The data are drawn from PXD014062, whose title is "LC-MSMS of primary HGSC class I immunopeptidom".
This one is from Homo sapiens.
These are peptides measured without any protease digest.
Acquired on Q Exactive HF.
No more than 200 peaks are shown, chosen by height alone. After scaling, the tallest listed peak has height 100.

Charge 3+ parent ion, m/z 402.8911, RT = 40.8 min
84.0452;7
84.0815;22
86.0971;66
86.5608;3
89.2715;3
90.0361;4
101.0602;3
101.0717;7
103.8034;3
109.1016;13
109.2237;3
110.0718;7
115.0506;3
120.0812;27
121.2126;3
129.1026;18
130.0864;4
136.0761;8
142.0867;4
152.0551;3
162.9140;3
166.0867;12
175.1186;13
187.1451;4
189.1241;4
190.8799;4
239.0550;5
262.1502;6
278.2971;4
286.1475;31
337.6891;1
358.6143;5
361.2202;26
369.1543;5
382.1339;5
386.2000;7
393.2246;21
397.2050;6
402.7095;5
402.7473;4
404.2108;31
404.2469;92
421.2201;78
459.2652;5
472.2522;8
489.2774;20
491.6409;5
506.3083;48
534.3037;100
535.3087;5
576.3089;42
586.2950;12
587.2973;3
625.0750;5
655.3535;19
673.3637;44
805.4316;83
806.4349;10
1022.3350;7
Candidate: RTYLPSQVSR
How sure: high
Mods: none
Calculated monoisotopic mass: 1205.6517 Da
Explained intensity: 52%
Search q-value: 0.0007
Source protein: Coatomer subunit beta' (COPB2, P35606)
Location: 759-768
Taxon: Homo sapiens
Measured neutral mass: 1205.651 Da
Labelled peaks: {"534.3037": "b_4", "421.2201": "b_3", "86.0971": "imm L/I", "506.3083": "a_4", "673.3637": "y_6", "576.3089": "y_5", "361.2202": "y_3", "393.2246": "a_3", "489.2774": "y_4", "655.3535": "y_6-H2O", "175.1186": "y_1", "136.0761": "imm Y", "472.2522": "y_4-NH3", "84.0452": "imm Q-NH3", "101.0717": "imm Q", "262.1502": "y_2", "535.3087": "b_4 13C"}